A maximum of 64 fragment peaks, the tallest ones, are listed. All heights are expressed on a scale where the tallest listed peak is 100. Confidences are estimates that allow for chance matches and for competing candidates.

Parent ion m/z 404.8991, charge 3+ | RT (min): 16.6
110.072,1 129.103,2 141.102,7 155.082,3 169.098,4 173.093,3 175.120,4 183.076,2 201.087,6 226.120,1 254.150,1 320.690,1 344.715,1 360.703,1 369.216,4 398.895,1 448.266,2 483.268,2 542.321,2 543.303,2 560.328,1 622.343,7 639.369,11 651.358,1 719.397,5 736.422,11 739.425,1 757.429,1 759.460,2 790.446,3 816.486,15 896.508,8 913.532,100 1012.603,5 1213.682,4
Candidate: EAVPGAKGATRR (prob. 99%)
Calculated mass: 1211.6735 Da | Intensity explained: 71% | Bonds covered: 8 of 11 | Protein: SHC-transforming protein 1 (SHC1, P29353) | Position in protein: 197-208 | Taxon: Homo sapiens | Measured neutral mass: 1211.675 Da | Order not shown by the fragments: G8-R11
Ion assignments:
155.082 → int. PG
173.093 → a2+
175.120 → y1+
183.076 → b2-H2O+
201.087 → b2+
226.120 → int. PGA
254.150 → int. VPG
344.715 → y6++
398.895 → parent-H2O+++
448.266 → y9-H2O++
542.321 → y11++
543.303 → y5-NH3+
560.328 → y5+
759.460 → y7+
816.486 → y8+
896.508 → y9-NH3+
913.532 → y9+
1012.603 → y10+

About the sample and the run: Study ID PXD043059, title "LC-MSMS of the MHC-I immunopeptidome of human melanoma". Sample origin: Homo sapiens. Conditions of this sample: extract: MHC class I immunoprecipitated peptides. Data were acquired on peptides that had not been treated with a protease. Instrument of acquisition: orbitrap.